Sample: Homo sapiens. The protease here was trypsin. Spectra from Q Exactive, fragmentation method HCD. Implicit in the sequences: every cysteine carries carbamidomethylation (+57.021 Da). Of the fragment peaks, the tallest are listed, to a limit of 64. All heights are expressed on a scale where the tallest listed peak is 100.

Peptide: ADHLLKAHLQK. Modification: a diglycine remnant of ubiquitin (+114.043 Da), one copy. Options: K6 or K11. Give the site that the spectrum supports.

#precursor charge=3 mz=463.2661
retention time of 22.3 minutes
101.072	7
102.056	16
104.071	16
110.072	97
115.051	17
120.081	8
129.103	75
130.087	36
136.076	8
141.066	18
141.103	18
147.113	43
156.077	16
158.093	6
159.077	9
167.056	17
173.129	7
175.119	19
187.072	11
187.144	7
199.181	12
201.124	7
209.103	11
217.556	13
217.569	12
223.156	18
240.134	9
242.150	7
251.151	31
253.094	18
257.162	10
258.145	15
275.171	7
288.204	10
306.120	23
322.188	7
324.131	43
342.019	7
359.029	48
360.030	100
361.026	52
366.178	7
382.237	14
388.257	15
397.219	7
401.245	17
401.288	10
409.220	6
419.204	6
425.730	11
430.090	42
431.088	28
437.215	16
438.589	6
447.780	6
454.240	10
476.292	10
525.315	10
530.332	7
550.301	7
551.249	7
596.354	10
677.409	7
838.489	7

The evidence from y1+ at 147.113, y3+ at 388.257 and y4+ at 525.315 fits K6 and not K11. The modification lies on K6, hence ADHLLK(gg)AHLQK.

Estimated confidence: 0.99
Identified fragments: 110.072 is imm(H) | 129.103 is y1-H2O+ | 324.131 is b3+ | 147.113 is y1+ | 130.087 is y1-NH3+ | 306.120 is b3-H2O+ | 401.245 is y9+++ | 437.215 is b4+ | 258.145 is y2-NH3+ | 388.257 is y3+ | 187.072 is b2+ | 525.315 is y4+ | 257.162 is y2-H2O+ | 596.354 is y5+ | 476.292 is y7++ | 159.077 is a2+ | 101.072 is imm(Q) | 275.171 is y2+ | 366.178 is internal DHL | 322.188 is internal AHL | 838.489 is y6+ | 550.301 is b5+ | 409.220 is a4+ | 419.204 is b4-H2O+